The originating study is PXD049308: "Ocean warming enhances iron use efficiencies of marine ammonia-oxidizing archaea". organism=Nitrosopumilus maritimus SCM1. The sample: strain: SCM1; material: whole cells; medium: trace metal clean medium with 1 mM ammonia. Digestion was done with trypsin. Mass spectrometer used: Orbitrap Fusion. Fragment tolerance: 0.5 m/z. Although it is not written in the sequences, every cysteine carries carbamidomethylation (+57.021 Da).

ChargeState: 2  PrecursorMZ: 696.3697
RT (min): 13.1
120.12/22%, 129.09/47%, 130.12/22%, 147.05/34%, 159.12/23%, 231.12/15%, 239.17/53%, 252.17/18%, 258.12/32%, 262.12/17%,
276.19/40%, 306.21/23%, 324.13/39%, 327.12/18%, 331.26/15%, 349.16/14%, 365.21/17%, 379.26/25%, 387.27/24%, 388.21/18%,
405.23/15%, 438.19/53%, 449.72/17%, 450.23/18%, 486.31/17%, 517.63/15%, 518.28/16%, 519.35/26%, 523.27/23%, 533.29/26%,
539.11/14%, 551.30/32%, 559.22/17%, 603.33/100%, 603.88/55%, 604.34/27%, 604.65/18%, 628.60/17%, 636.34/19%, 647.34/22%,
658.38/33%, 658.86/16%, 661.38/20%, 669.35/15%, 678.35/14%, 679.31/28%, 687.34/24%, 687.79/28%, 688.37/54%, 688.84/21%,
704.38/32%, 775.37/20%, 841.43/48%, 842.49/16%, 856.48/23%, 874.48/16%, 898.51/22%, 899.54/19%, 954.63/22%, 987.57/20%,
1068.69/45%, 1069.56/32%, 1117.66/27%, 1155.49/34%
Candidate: SVHNLHSVLEEK
Assignment confidence: near certain
Alternative assignments: -
Chemical formula: C60H98N18O20
Calculated mass: 1390.7205 Da
Cleavages seen: 10 of 11
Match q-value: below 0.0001
Species: Nitrosopumilus maritimus
Precursor neutral mass: 1390.725 Da
Assignments:
147.05	y1 +K
276.19	y2 +E
405.23	y3 +E
518.28	y4 +L
704.38	y6 +SV
841.43	y7 +H
954.63	y8 +L
1068.69	y9 +N
603.33	y10++ +H
324.13	b3 +SVH
438.19	b4 +N
551.30	b5 +L
688.37	b6 +H
775.37	b7 +S
874.48	b8 +V
987.57	b9 +L
129.09	y1-H2O
258.12	y2-H2O
306.21	b3-H2O
533.29	b5-H2O
856.48	b8-H2O
159.12	a2
523.27	a5
842.49	y7 isotope
1069.56	y9 isotope